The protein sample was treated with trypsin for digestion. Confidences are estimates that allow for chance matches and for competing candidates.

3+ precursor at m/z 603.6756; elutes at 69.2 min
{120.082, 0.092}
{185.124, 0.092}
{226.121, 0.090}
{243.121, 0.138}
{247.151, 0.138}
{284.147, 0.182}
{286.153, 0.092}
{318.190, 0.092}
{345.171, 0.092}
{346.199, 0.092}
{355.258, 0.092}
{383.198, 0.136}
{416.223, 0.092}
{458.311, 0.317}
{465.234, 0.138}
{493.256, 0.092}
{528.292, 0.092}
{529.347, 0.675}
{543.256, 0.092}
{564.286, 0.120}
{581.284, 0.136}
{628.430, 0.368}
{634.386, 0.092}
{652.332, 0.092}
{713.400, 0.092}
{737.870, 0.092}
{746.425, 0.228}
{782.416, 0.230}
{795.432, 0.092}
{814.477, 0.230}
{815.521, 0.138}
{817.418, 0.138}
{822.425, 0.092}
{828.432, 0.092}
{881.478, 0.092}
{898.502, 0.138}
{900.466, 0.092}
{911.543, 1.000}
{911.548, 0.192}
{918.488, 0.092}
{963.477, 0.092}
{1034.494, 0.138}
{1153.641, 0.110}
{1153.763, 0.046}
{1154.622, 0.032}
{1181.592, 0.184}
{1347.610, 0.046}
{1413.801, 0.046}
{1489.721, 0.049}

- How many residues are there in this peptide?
  18 residues in total.

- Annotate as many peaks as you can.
  m/z 458.311: y4
m/z 529.347: y5
m/z 628.430: y6
m/z 814.477: y7
m/z 911.548: y8
m/z 1153.641: y11
m/z 746.425: y15 2+
m/z 247.151: b2
m/z 318.190: b3
m/z 713.400: b8
m/z 898.502: b10
m/z 1181.592: b12
m/z 881.478: b10-NH3
m/z 226.121: int. APG
m/z 120.082: immonium F

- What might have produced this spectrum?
  - FVAPGALGNAPWVALVAR, very high, 99%

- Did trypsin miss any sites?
  No, none.

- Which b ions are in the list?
  b2, b3, b8, b10 and b12.

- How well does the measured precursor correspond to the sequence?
  Calculated m/z: 603.6772; error: -2.6 ppm.

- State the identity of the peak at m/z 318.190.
  That's b3 at m/z 318.190, in other words the first 3 residues (FVA), charge 1+.